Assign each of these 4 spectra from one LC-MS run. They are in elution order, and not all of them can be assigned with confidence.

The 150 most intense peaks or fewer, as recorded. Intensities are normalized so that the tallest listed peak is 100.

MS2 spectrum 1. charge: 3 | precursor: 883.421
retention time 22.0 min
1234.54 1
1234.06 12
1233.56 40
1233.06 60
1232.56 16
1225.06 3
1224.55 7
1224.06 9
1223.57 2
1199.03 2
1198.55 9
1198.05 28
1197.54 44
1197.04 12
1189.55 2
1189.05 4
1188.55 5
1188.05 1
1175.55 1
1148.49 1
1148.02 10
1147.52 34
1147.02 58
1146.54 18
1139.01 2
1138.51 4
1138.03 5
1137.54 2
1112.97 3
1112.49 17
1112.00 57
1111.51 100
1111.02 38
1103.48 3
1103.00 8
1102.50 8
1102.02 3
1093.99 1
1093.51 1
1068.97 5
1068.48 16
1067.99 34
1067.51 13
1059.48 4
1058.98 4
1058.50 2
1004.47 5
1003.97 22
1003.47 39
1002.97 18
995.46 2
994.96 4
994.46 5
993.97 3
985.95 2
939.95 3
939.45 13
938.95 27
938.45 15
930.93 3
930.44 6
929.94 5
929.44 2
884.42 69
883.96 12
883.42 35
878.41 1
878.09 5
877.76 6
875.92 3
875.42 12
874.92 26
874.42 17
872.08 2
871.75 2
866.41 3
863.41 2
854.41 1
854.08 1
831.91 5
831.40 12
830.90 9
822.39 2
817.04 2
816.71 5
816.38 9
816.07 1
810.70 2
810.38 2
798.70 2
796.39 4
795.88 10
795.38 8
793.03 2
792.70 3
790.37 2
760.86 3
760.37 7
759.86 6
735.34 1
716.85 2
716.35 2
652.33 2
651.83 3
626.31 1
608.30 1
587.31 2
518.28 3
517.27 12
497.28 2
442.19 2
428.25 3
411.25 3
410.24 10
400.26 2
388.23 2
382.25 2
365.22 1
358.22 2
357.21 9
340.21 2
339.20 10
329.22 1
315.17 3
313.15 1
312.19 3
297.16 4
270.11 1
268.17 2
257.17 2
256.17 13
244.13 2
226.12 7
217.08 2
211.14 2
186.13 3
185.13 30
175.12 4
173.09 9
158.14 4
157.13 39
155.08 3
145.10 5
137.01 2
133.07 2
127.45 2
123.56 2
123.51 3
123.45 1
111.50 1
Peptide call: AIATASEEQSAASEQ(+0.98)INRGTDEVNR
Confidence in the match: 70%
Also possible: AIATASEEQSAASEQIN(+0.98)RGTDEVNR (30%)
Source protein: Methyl-accepting chemotaxis protein (DVU_0608, Q72EH0); Taxon: Nitratidesulfovibrio vulgaris
Peak annotations for the first candidate:
* 145.10 = AT-CO internal
* 155.08 = AT-H2O internal
* 157.13 = a2
* 158.14 = a2 isotope
* 173.09 = AT internal
* 175.12 = y1
* 185.13 = b2
* 186.13 = b2 isotope
* 217.08 = SE internal
* 226.12 = ATA-H2O internal
* 244.13 = ATA internal
* 256.17 = b3
* 257.17 = b3 isotope
* 329.22 = a4
* 339.20 = b4-H2O
* 340.21 = b4-H2O isotope
* 357.21 = b4
* 358.22 = b4 isotope
* 388.23 = y3
* 400.26 = a5
* 410.24 = b5-H2O
* 411.25 = b5-H2O isotope
* 428.25 = b5
* 497.28 = b6-H2O
* 517.27 = y4
* 518.28 = y4 isotope
* 587.31 = y10 2+
* 626.31 = b7-H2O
* 651.83 = y11 2+
* 652.33 = y11 2+ isotope
* 716.35 = y12 2+
* 716.85 = y12 2+ isotope
* 759.86 = y13 2+
* 760.37 = y13 2+ isotope
* 760.86 = y13 2+ 2nd isotope
* 790.37 = y7
* 795.38 = y14 2+
* 795.88 = y14 2+ isotope
* 796.39 = y14 2+ 2nd isotope
* 822.39 = y15-NH3 2+
* 830.90 = y15 2+
* 831.40 = y15 2+ isotope
* 831.91 = y15 2+ 2nd isotope
* 874.42 = y16 2+
* 874.92 = y16 2+ isotope
* 875.42 = y16 2+ 2nd isotope
* 875.92 = y16 2+ 3rd isotope
* 877.76 = precursor-NH3 3+
* 878.09 = precursor-NH3 3+ isotope
* 883.42 = precursor 3+
* 929.44 = y8-NH3
* 929.94 = b18 2+
* 930.44 = b18 2+ isotope
* 930.93 = b18 2+ 2nd isotope
* 938.45 = y17 2+
* 938.95 = y17 2+ isotope
* 939.45 = y17 2+ 2nd isotope
* 939.95 = y17 2+ 3rd isotope
* 993.97 = y18-H2O 2+
* 994.46 = y18-NH3 2+
* 994.96 = y18-NH3 2+ isotope
* 995.46 = y18-NH3 2+ 2nd isotope
* 1002.97 = y18 2+
* 1003.47 = y18 2+ isotope
* 1003.97 = y18 2+ 2nd isotope
* 1004.47 = y18 2+ 3rd isotope
* 1058.98 = y19-NH3 2+
* 1059.48 = y19-NH3 2+ isotope
* 1102.02 = y20-H2O 2+
* 1102.50 = y20-NH3 2+
* 1111.02 = y20 2+
* 1138.03 = y21-NH3 2+
* 1146.54 = y21 2+
* 1188.05 = y22-H2O 2+
* 1188.55 = y22-NH3 2+
* 1189.05 = y22-NH3 2+ isotope
* 1189.55 = y22-NH3 2+ 2nd isotope
* 1197.04 = y22 2+
* 1223.57 = y23-H2O 2+
* 1224.06 = y23-NH3 2+
* 1224.55 = y23-NH3 2+ isotope
* 1225.06 = y23-NH3 2+ 2nd isotope
* 1232.56 = y23 2+

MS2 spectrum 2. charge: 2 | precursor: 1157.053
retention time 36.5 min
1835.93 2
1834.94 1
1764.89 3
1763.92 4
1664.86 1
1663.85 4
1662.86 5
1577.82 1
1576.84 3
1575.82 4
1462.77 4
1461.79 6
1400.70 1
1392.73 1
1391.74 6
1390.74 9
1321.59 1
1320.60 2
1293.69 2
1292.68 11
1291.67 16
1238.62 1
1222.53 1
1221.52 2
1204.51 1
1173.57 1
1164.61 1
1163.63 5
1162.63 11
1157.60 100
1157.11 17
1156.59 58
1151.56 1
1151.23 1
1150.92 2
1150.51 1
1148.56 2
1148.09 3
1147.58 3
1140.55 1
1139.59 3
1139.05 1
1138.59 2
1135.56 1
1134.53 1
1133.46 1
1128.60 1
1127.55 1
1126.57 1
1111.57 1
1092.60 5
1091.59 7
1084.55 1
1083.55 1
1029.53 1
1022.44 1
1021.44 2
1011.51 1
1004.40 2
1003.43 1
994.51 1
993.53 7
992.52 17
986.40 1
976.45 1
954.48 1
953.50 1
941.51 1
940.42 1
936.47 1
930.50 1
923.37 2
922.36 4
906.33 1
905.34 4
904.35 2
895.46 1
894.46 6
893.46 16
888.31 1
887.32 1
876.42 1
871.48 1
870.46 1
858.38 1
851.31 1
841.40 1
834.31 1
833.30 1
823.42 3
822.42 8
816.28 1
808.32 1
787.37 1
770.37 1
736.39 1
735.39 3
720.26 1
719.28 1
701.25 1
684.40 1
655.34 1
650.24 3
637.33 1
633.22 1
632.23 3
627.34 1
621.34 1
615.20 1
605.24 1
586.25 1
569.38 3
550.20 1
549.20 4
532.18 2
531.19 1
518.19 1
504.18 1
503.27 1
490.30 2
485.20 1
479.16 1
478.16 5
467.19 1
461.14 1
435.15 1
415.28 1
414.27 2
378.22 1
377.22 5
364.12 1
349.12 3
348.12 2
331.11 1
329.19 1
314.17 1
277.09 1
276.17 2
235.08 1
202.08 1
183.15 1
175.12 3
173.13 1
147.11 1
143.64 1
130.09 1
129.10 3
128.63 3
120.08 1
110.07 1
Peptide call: NSM(+15.99)EATSNAVEAVVASNMLTTR as its M+1 isotope
Confidence in the match: 99%
Formula: C92H158N28O37S2; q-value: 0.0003; Source protein: Methyl-accepting chemotaxis protein (DVU_2738, Q727W6); Taxon: Nitratidesulfovibrio vulgaris
Peak annotations:
* 175.12 = y1
* 202.08 = b2
* 235.08 = SM(+15.99) internal
* 276.17 = y2
* 277.09 = M(+15.99)E internal
* 331.11 = b3-H2O
* 348.12 = M(+15.99)EA internal
* 349.12 = b3
* 364.12 = SM(+15.99)E internal
* 377.22 = y3
* 378.22 = y3 isotope
* 435.15 = SM(+15.99)EA internal
* 461.14 = b4-NH3
* 478.16 = b4
* 479.16 = b4 isotope
* 485.20 = b5-CH4SO
* 490.30 = y4
* 531.19 = b5-H2O
* 532.18 = b5-NH3
* 549.20 = b5
* 550.20 = b5 isotope
* 586.25 = b6-CH4SO
* 621.34 = y5
* 632.23 = b6-H2O
* 633.22 = b6-NH3
* 637.33 = y12-H2O 2+
* 650.24 = b6
* 719.28 = b7-H2O
* 720.26 = b7-NH3
* 735.39 = y6
* 736.39 = y6 isotope
* 822.42 = y7
* 823.42 = y7 isotope
* 834.31 = b8-NH3
* 851.31 = b8
* 876.42 = y8-NH3
* 893.46 = y8
* 894.46 = y8 isotope
* 895.46 = y8 2nd isotope
* 904.35 = b9-H2O
* 905.34 = b9-NH3
* 922.36 = b9
* 992.52 = y9
* 993.53 = y9 isotope
* 1003.43 = b10-H2O
* 1004.40 = b10-NH3
* 1021.44 = b10
* 1022.44 = b10 isotope
* 1091.59 = y10
* 1092.60 = y10 isotope
* 1133.46 = b11-NH3
* 1162.63 = y11
* 1163.63 = y11 isotope
* 1221.52 = b12
* 1222.53 = b12 isotope
* 1291.67 = y12
* 1292.68 = y12 isotope
* 1293.69 = y12 2nd isotope
* 1390.74 = y13
* 1391.74 = y13 isotope
* 1461.79 = y14
* 1575.82 = y15
* 1662.86 = y16
* 1763.92 = y17
* 1834.94 = y18
* 1835.93 = y18 isotope

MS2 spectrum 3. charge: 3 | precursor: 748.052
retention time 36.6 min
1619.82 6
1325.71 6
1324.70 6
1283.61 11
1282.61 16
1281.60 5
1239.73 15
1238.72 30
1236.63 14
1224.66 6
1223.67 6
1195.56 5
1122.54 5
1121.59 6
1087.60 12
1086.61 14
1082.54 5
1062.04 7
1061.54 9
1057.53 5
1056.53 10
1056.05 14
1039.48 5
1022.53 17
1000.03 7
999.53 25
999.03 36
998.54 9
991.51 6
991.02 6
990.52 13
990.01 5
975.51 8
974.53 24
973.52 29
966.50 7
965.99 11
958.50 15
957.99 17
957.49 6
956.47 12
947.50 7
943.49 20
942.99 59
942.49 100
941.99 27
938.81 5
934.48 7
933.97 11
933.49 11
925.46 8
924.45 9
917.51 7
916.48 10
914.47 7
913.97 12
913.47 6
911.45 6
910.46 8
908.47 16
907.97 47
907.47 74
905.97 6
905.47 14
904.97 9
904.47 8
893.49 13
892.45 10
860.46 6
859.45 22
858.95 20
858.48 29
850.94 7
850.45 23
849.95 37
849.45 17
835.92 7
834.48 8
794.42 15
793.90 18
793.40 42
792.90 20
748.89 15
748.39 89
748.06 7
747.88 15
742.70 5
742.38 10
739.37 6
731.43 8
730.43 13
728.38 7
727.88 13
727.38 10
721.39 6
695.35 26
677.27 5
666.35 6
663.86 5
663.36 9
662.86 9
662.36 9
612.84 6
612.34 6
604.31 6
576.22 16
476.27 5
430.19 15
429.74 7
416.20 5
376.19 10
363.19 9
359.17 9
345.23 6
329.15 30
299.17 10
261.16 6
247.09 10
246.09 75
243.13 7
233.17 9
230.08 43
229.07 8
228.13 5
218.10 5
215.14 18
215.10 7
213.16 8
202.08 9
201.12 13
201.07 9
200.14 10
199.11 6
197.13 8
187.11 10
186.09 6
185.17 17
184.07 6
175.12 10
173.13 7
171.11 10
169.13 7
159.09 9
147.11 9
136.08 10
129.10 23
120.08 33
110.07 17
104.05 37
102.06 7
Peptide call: MNIGQIMETHLGWGAKELGR as its M+1 isotope
Confidence in the match: 85%
Also possible: MNIGQ(+0.98)IMETHLGWGAKELGR (15%)
Formula: C97H157N29O28S2; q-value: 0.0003; Source protein: DNA-directed RNA polymerase subunit beta (rpoB, Q727C7); Taxon: Nitratidesulfovibrio vulgaris
Peak annotations for the first candidate:
* 102.06 = imm E
* 104.05 = imm M
* 110.07 = imm H
* 159.09 = imm W
* 175.12 = y1
* 218.10 = a2
* 229.07 = b2-NH3
* 246.09 = b2
* 247.09 = b2 isotope
* 299.17 = IGQ internal
* 345.23 = y3
* 359.17 = b3
* 416.20 = b4
* 612.34 = y11 2+
* 612.84 = y11 2+ isotope
* 727.38 = y13 2+
* 727.88 = y13 2+ isotope
* 728.38 = y13 2+ 2nd isotope
* 730.43 = y7
* 731.43 = y7 isotope
* 792.90 = y14 2+
* 793.40 = y14 2+ isotope
* 793.90 = y14 2+ 2nd isotope
* 849.45 = y15 2+
* 849.95 = y15 2+ isotope
* 850.45 = y15 2+ 2nd isotope
* 904.47 = y16-H2O 2+
* 904.97 = y16-H2O 2+ isotope
* 905.47 = y16-H2O 2+ 2nd isotope
* 905.97 = y16-H2O 2+ 3rd isotope
* 913.47 = y16 2+
* 913.97 = y16 2+ isotope
* 914.47 = y16 2+ 2nd isotope
* 941.99 = y17 2+
* 942.49 = y17 2+ isotope
* 942.99 = y17 2+ 2nd isotope
* 943.49 = y17 2+ 3rd isotope
* 973.52 = y9
* 974.53 = y9 isotope
* 990.01 = y18-NH3 2+
* 990.52 = y18-NH3 2+ isotope
* 991.02 = y18-NH3 2+ 2nd isotope
* 998.54 = y18 2+
* 1086.61 = y10
* 1087.60 = y10 isotope
* 1223.67 = y11
* 1224.66 = y11 isotope
* 1324.70 = y12
* 1325.71 = y12 isotope

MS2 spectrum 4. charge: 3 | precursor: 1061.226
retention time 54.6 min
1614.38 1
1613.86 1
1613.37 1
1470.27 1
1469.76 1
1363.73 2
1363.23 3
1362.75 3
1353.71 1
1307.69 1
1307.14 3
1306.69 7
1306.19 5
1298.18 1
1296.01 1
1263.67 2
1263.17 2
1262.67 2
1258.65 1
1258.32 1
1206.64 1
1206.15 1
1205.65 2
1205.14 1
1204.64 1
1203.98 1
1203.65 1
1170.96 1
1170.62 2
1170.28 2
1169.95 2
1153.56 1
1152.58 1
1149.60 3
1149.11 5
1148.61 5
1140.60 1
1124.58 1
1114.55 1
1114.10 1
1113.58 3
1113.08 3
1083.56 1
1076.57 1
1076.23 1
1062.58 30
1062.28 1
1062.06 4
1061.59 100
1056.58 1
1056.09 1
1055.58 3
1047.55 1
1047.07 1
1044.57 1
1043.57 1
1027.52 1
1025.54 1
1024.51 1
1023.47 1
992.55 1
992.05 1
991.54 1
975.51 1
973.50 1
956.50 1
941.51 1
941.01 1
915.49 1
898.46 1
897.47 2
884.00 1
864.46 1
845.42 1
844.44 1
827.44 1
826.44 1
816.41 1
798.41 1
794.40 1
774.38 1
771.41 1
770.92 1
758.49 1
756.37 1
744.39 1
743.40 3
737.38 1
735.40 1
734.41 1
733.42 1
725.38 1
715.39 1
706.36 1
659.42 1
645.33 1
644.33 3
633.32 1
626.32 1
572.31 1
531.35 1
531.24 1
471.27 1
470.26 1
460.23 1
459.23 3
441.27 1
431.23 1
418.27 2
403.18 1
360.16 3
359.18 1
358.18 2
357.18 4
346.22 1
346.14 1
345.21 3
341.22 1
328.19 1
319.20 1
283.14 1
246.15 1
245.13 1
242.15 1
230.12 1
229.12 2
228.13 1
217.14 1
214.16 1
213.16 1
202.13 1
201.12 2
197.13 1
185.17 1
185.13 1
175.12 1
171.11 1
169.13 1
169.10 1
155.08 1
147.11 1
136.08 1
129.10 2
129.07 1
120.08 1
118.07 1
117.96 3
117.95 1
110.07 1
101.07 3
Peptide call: IMNVISDIADQTNLLALNAAIE(+14.02)AARAGDAGR
Confidence in the match: 75%
Also possible: IMNVISDIADQTNLLALNAAIEAARAGD(+14.02)AGR (5%); IMNVISDIADQTNLLALNAAIEAAR(+14.02)AGDAGR (5%)
Peak annotations for the first candidate:
* 101.07 = imm Q
* 175.12 = y1
* 217.14 = a2
* 245.13 = b2
* 328.19 = AIE(+14.02) internal
* 341.22 = NLL internal
* 735.40 = y15 2+
* 756.37 = b7-NH3
* 770.92 = y16 2+
* 826.44 = y9-H2O
* 827.44 = y17 2+
* 844.44 = y9
* 884.00 = y18 2+
* 941.01 = y19 2+
* 941.51 = y19 2+ isotope
* 991.54 = y20 2+
* 1047.07 = y21-NH3 2+
* 1055.58 = y21 2+
* 1056.09 = y21 2+ isotope
* 1083.56 = y11-NH3
* 1113.08 = y22 2+
* 1113.58 = y22 2+ isotope
* 1148.61 = y23 2+
* 1149.11 = y23 2+ isotope
* 1149.60 = y23 2+ 2nd isotope
* 1205.14 = y24 2+
* 1205.65 = y24 2+ isotope
* 1206.15 = y24 2+ 2nd isotope
* 1262.67 = y25 2+
* 1263.17 = y25 2+ isotope
* 1263.67 = y25 2+ 2nd isotope
* 1306.19 = y26 2+
* 1306.69 = y26 2+ isotope
* 1353.71 = y27-H2O 2+
* 1469.76 = y15

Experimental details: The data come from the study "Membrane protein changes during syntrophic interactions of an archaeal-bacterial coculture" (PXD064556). Species listed for the study: Nitratidesulfovibrio vulgaris str. Hildenborough and Methanococcus maripaludis S2. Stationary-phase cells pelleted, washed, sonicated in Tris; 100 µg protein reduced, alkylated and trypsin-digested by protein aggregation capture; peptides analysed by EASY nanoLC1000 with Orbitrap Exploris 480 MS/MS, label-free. Digestion was done with trypsin. The instrument was Orbitrap Exploris 480, and the fragmentation method was HCD.